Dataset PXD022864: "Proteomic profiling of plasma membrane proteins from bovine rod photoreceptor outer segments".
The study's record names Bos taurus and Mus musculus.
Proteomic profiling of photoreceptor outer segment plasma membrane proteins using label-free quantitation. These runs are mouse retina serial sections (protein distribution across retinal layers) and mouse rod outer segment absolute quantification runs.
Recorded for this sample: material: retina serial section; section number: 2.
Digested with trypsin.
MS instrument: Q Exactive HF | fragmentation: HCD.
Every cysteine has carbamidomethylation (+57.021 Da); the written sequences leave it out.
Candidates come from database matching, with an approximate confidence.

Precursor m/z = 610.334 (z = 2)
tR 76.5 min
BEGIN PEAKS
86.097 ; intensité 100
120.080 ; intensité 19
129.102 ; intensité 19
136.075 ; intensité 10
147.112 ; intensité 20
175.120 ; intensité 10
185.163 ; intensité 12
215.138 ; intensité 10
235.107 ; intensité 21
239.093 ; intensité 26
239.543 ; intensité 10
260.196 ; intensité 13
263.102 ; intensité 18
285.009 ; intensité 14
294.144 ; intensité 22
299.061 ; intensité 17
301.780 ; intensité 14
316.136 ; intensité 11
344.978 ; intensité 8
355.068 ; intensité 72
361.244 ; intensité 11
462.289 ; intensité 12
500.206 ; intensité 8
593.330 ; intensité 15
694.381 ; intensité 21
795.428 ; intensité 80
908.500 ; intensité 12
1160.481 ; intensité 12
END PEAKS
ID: (pyro)-QTVITTMTTLK [high]
PTMs: cyclisation to pyroglutamate on the N-terminus
Elemental formula: C53H94N12O18S
Theoretical neutral mass: 1218.6530 Da
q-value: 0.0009
Observed mass: 1218.653 Da
Marked peaks:
BEGIN PEAKS
86.097 ; intensité 100 [Imm-L/I]
120.080 ; intensité 19 [unknown]
129.102 ; intensité 19 [y1-H2O]
136.075 ; intensité 10 [unknown]
147.112 ; intensité 20 [y1]
175.120 ; intensité 10 [unknown]
185.163 ; intensité 12 [unknown]
215.138 ; intensité 10 [internal-IT]
235.107 ; intensité 21 [unknown]
239.093 ; intensité 26 [unknown]
239.543 ; intensité 10 [unknown]
260.196 ; intensité 13 [y2]
263.102 ; intensité 18 [unknown]
285.009 ; intensité 14 [unknown]
294.144 ; intensité 22 [b3-H2O]
299.061 ; intensité 17 [unknown]
301.780 ; intensité 14 [unknown]
316.136 ; intensité 11 [unknown]
344.978 ; intensité 8 [unknown]
355.068 ; intensité 72 [unknown]
361.244 ; intensité 11 [y3]
462.289 ; intensité 12 [y4]
500.206 ; intensité 8 [unknown]
593.330 ; intensité 15 [y5]
694.381 ; intensité 21 [y6]
795.428 ; intensité 80 [y7]
908.500 ; intensité 12 [y8]
1160.481 ; intensité 12 [unknown]
END PEAKS